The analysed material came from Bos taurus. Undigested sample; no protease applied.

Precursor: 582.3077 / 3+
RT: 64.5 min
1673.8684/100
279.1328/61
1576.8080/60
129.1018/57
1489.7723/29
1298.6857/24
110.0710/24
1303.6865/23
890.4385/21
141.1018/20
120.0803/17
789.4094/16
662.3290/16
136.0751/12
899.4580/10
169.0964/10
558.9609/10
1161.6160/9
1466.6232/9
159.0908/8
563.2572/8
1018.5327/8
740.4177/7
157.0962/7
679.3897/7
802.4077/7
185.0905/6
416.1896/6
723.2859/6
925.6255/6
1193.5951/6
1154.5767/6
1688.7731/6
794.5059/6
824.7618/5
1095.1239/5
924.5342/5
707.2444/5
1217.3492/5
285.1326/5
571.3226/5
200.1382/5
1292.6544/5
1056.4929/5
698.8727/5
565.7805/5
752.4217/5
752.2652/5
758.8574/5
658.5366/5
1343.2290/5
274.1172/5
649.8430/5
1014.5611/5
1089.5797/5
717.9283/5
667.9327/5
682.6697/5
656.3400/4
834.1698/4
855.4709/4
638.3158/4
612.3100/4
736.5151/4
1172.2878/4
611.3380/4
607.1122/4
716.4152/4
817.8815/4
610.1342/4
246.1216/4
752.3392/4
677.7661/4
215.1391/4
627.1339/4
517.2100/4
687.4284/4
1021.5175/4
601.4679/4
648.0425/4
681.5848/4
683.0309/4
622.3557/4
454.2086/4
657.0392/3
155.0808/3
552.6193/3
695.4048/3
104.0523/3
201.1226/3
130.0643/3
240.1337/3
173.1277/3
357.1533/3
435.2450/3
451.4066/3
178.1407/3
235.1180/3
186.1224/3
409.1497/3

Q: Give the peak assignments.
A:
* 279.1328 = y2 +PY
* 416.1896 = y3 +H
* 563.2572 = y4 +F
* 662.3290 = y5 +V
* 890.4385 = y7 +DI
* 1018.5327 = y8 +K
* 1089.5797 = y9 +A
* 1303.6865 = y11 +TL
* 1489.7723 = y12 +W
* 1576.8080 = y13 +S
* 1673.8684 = y14 +P
* 169.0964 = b2 +AP
* 656.3400 = b6
* 855.4709 = b8 +AK
* 141.1018 = a2
* 157.0962 = internal-PS-CO
* 185.0905 = internal-PS
* 200.1382 = internal-AK
* 215.1391 = internal-TL
* 235.1180 = internal-HP
* 246.1216 = internal-SW-CO
* 274.1172 = internal-SW
* 285.1326 = internal-FH
* 110.0710 = imm. H
* 120.0803 = imm. F
* 136.0751 = imm. Y
* 159.0908 = imm. W

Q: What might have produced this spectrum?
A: APSWTLAKDIVFHPY (0.99)

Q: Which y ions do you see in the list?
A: y2, y3, y4, y5, y7, y8, y9, y11, y12, y13 and y14.

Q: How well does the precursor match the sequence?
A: Error in ppm: +1.6 (calculated m/z 582.3068).

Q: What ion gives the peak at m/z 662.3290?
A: It is y5 at m/z 662.3290: the last 5 residues (VFHPY), charge 1+.

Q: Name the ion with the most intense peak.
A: m/z 1673.8684: y14, the last 14 residues (PSWTLAKDIVFHPY), charge 1+.